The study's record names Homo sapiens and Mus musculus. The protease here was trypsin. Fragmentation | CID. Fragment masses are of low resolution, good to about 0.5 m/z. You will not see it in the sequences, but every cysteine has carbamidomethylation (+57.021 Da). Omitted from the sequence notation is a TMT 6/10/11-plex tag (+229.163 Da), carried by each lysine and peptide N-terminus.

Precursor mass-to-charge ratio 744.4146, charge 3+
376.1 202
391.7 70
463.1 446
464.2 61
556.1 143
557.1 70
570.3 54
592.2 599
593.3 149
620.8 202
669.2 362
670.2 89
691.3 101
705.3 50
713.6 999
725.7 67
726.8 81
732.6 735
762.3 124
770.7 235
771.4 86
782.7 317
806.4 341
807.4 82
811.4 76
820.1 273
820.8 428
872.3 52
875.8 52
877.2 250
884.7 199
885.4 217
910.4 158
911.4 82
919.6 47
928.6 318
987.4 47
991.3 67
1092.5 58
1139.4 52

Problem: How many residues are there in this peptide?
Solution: Number of residues: 17.

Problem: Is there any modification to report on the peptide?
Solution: Negative.

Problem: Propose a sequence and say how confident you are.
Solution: AAALLLQNDTNADVESK
Estimated probability: 99%
Close rivals: none

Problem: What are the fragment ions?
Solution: {"y1": 376.1, "y2": 463.1, "y3": 592.2, "y4": 691.3, "y5": 806.4, "y6": 877.2, "y7": 991.3, "y8": 1092.5, "y11^2": 725.7, "b4": 556.1, "b5": 669.2, "b6^2": 391.7, "b7": 910.4, "b9": 1139.4, "b9^2": 570.3, "b10^2": 620.8, "b12^2": 713.6, "b13^2": 770.7, "b14^2": 820.8, "b15^2": 885.4, "b16^2": 928.6, "b14-H2O^2": 811.4, "b15-H2O^2": 875.8, "b16-H2O^2": 919.6, "b13-H2O^2 or b13-NH3^2": 762.3, "y2+i": 464.2, "b4+i": 557.1, "y3+i": 593.3, "b5+i": 670.2, "y5+i": 807.4, "b7+i": 911.4}

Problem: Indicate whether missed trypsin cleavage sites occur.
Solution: There are none.

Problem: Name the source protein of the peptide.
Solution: Ankyrin-3 (Ank3, G5E8K5, Mus musculus), residues 200 to 216.

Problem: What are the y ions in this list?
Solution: y1, y2, y3, y4, y5, y6, y7, y8 and y11.

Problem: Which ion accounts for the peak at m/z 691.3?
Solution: The peak at m/z 691.3 is y4: the last 4 residues (VESK), charge 1+.